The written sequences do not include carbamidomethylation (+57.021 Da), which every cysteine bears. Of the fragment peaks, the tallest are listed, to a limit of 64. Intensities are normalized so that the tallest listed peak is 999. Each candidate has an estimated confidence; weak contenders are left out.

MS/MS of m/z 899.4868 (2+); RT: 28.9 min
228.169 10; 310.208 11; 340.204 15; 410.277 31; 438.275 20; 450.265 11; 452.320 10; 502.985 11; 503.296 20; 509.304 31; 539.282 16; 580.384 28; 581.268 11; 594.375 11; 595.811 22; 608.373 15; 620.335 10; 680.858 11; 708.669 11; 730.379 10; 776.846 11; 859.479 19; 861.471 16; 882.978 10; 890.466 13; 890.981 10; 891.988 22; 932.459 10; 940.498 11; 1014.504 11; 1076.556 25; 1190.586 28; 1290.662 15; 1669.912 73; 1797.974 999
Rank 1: GAPLVAVNHLEGHAVSAR (prob. 0.90)
PTMs: none | Error: -3.1 ppm | Explained intensity: 84% | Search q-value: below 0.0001 | Species: Caulobacter vibrioides | Observed mass: 1796.959 Da | Residues the ladder does not order: G1-A2, P3-L4, L10-H13, A14-R18
Annotated peaks: 410.277 a5 | 438.275 b5 | 503.296 y5 | 509.304 b6 | 580.384 a7 | 595.811 y11++ | 608.373 b7 | 680.858 y13++ | 730.379 y14++ | 859.479 b9 | 890.981 precursor-NH3++ | 1076.556 y10 | 1190.586 y11 | 1669.912 y16 | 1797.974 precursor

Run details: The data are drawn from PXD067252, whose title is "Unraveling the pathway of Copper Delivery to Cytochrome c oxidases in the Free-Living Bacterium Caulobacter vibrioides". Sampled organism(s): Caulobacter vibrioides NA1000. The sample: strain: NA1000; material: whole cells. Digestion of the proteins employed trypsin. Measurements were performed with timsTOF Pro as the instrument.